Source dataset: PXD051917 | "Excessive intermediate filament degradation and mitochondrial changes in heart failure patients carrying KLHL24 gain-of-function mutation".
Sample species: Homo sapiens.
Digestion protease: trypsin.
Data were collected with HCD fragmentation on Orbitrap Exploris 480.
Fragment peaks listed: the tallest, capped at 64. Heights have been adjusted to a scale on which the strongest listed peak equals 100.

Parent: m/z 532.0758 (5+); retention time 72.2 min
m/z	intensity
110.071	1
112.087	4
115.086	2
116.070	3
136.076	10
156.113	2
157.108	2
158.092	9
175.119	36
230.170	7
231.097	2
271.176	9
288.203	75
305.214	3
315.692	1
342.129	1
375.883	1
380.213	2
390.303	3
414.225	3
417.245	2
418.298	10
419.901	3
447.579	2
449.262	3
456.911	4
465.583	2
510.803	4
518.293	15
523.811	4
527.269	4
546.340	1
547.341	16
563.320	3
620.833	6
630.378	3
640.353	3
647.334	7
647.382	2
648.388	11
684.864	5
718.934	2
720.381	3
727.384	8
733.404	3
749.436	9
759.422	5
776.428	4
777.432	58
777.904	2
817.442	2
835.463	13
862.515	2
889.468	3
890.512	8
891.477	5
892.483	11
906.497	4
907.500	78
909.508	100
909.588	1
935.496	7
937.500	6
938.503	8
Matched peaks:
y1: 175.12
y4: 527.27
y5: 640.35
y6: 727.38
b1: 418.30
b5++: 449.26
b7++: 563.32
b7+++: 375.88
b8++: 620.83
b8+++: 414.23
b9++: 684.86
b9+++: 456.91
b10++: 720.38
y1-H2O: 157.11
y1-NH3: 158.09
a1: 390.30
immonium H: 110.07
immonium R-NH3: 112.09
immonium Y: 136.08
intact tag: 305.21
Best hit: (+304.21)-IRDAHLDDQANYNVSLTNHR (confidence 0.99)
Molecular formula: C106[13C]7H179N35[15N]2O37; Theoretical neutral mass: 2655.3438 Da; Intensity explained: 19%; Species: Homo sapiens